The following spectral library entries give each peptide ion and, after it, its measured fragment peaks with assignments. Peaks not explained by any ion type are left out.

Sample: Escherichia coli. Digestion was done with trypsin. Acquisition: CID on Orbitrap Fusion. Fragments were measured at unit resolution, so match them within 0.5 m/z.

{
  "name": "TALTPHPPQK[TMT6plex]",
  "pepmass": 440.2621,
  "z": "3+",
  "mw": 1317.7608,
  "ions": [[145.05, 6, "a2"], [173.08, 14, "b2"], [286.09, 3, "b3"], [369.20, 2, "b4-H2O"], [376.20, 2, "y1"], [387.17, 6, "b4"], [408.42, 12, "b8^2"], [418.23, 19, "y5^2"], [434.39, 16, "precursor-H2O^3"], [466.93, 22, "y6^2"], [504.35, 4, "y2"], [517.45, 29, "y7^2"], [564.74, 11, "y8-H2O^2"], [573.98, 100, "y8^2"], [609.39, 3, "y9^2"]]
}
How sure: confident, 99%

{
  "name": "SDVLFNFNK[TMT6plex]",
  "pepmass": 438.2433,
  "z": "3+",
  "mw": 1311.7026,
  "ions": [[203.02, 5, "b2"], [302.14, 10, "b3"], [319.27, 23, "y3^2"], [376.22, 100, "y1"], [377.14, 10, "y1 13C"], [412.36, 21, "b7^2"], [415.27, 22, "b4"], [416.13, 3, "b4 13C"], [449.75, 25, "y5^2"], [473.22, 3, "y2-NH3"], [490.23, 25, "y2"], [491.24, 3, "y2 13C"], [506.24, 16, "y6^2"], [556.04, 25, "y7^2"], [562.17, 35, "b5"], [637.26, 5, "y3"], [676.28, 16, "b6"], [677.21, 6, "b6 13C"], [823.36, 4, "b7"]]
}
How sure: confident, 99%